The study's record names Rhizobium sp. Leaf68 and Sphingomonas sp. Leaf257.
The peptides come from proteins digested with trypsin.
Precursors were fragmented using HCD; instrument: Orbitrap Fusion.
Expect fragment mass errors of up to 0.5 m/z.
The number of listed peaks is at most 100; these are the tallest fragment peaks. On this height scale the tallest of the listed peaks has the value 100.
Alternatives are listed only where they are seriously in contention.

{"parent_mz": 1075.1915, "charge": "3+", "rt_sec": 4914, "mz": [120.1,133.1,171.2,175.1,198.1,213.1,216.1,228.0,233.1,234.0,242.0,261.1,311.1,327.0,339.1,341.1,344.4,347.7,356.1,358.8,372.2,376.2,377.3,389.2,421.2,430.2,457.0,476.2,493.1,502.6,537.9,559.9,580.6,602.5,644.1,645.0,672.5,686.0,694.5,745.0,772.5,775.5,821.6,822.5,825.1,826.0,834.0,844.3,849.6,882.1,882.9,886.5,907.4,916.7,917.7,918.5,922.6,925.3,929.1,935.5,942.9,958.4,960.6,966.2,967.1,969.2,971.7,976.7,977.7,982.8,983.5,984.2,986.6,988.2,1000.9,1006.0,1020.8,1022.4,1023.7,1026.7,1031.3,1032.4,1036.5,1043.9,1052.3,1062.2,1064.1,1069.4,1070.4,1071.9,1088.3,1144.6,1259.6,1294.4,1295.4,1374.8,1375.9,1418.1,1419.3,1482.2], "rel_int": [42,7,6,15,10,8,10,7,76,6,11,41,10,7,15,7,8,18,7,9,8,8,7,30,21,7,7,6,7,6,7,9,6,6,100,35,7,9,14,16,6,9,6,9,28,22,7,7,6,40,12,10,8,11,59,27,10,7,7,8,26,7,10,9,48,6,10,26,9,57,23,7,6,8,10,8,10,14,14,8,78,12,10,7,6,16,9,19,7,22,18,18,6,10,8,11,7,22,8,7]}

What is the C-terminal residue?
The residue is arginine (R).

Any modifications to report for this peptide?
Yes, record carbamidomethylation on C5 and carbamidomethylation on C15.

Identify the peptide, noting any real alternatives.
FLQSC[+57.0215]ANDNIQVANC[+57.0215]TTPANYFHLLRR [0.99]

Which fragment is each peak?
- y1, 175.1
- y5, 694.5
- y5^2, 347.7
- y6^2, 421.2
- y8^2, 559.9
- y10^2, 644.1
- y12^2, 745.0
- y13^2, 825.1
- y14^2, 882.1
- y15^2, 917.7
- y16^2, 967.1
- y17^2, 1031.3
- y19^2, 1144.6
- y23^2, 1374.8
- y24^2, 1418.1
- y25^2, 1482.2
- b2, 261.1
- b3, 389.2
- b4, 476.2
- y7-H2O, 986.6
- b3-NH3, 372.2
- b17-H2O^2, 960.6
- a2, 233.1
- p-H2O^3, 1069.4
- imm(F), 120.1

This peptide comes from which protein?
2-oxoglutarate dehydrogenase E1 component (HKX05_14810, A0A7Y7UR48, Sphingomonas sanguinis), residues 771 to 797 (other genes whose proteins hold it: 2).

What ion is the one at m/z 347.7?
Peak m/z 347.7 -> y5^2: the last 5 residues (HLLRR), charge 2+.